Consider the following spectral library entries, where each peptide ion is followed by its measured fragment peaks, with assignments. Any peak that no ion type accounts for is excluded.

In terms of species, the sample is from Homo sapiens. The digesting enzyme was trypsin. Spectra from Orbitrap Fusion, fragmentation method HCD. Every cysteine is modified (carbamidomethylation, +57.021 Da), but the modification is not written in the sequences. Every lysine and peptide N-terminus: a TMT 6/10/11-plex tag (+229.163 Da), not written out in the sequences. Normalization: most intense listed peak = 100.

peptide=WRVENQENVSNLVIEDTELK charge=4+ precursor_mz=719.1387
215.139:6 (internal-IE-CO)
230.170:33 (intact tag)
243.134:5 (internal-IE)
376.275:58 (y1)
489.359:43 (y2)
586.302:12 (b7 2+)
618.402:17 (y3)
643.326:37 (b8 2+)
692.860:27 (b9 2+)
727.371:18 (b10-H2O 2+)
736.377:25 (b10 2+)
784.394:24 (b11-H2O 2+)
793.398:100 (b11 2+)
834.477:15 (y5)
849.941:38 (b12 2+)
899.474:11 (b13 2+)
945.507:6 (y6-H2O)
963.522:14 (y6)
1076.597:9 (y7)
Reliability: 99%

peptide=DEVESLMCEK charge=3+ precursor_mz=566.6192
133.042:23 (immonium C(cam))
230.170:83 (intact tag)
345.197:11 (b1)
376.275:100 (y1)
474.238:28 (b2)
487.306:11 (y2-H2O)
505.316:59 (y2)
545.317:13 (a3)
573.305:42 (b3)
665.346:73 (y3)
702.348:54 (b4)
761.385:16 (a5)
771.375:50 (b5-H2O)
789.382:75 (b5)
796.391:24 (y4)
874.465:12 (a6)
884.452:11 (b6-H2O)
902.458:12 (b6)
Reliability: 99%

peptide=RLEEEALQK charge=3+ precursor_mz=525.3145
230.170:100 (intact tag)
244.158:15 (y2-NH3 2+)
314.703:21 (b3 2+)
376.275:85 (y1)
379.223:25 (b4 2+)
443.744:64 (b5 2+)
465.264:21 (y6-NH3 2+)
479.264:46 (b6 2+)
482.329:11 (b2-NH3)
487.304:35 (y2-NH3)
504.333:89 (y2)
519.642:10 (precursor-NH3 3+)
535.809:18 (b7 2+)
611.372:22 (b3-NH3)
617.417:37 (y3)
688.456:22 (y4)
740.415:25 (b4-NH3)
869.459:24 (b5-NH3)
886.482:33 (b5)
929.527:12 (a6)
940.485:16 (b6-NH3)
957.528:30 (b6)
1042.606:22 (a7)
1070.593:10 (b7)
1198.667:10 (b8)
Reliability: 99%